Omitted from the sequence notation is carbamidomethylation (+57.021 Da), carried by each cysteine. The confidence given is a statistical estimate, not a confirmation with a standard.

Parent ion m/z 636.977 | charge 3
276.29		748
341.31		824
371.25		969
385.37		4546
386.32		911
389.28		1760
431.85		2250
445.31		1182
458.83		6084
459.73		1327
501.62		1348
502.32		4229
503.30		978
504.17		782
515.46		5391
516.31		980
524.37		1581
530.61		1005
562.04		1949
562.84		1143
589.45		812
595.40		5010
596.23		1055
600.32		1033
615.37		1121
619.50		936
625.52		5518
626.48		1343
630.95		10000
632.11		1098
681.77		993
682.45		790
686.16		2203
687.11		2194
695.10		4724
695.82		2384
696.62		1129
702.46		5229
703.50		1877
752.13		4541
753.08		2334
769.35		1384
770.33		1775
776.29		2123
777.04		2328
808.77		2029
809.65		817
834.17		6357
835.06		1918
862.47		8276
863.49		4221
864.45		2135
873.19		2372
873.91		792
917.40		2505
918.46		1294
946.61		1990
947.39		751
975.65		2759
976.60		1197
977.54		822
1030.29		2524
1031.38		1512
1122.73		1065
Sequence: QNDYEHFLCSLLIEK
ID confidence: 99%
Other contenders: n/a
Modified residues: only the fixed ones
Theoretical neutral mass: 1907.9087 Da
Share of listed intensity explained: 52%
Measured neutral mass: 1907.909 Da
Residues whose order the peaks leave open: Q1-N2, E5-H6, E14-K15
Fragment assignments: y2+ (276.29), y3-H2O+ (371.25), y3+ (389.28), y7++ (431.85), b7-H2O++ (458.83), y4+ (502.32), y4+ 13C (503.30), b8-H2O++ (515.46), b8++ (524.37), y9++ (562.04), b9-H2O++ (595.40), y5+ (615.37), y11++ (695.10), y6+ (702.46), y6+ 13C (703.50), b12-H2O++ (752.13), b6-H2O+ (769.35), b6-NH3+ (770.33), y12++ (776.29), y13++ (834.17), y7+ (862.47), y7+ 13C (863.49), y8+ (975.65), y8+ 13C (976.60), y9+ (1122.73)

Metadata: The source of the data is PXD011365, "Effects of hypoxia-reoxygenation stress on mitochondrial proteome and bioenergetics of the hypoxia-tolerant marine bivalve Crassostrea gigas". The sample derives from Magallana gigas. Sample details: material: gill mitochondria; extract: phosphoprotein-enriched mitochondrial proteins. The peptides result from digestion with trypsin. MS2 resolution: low (0.5 m/z tolerance).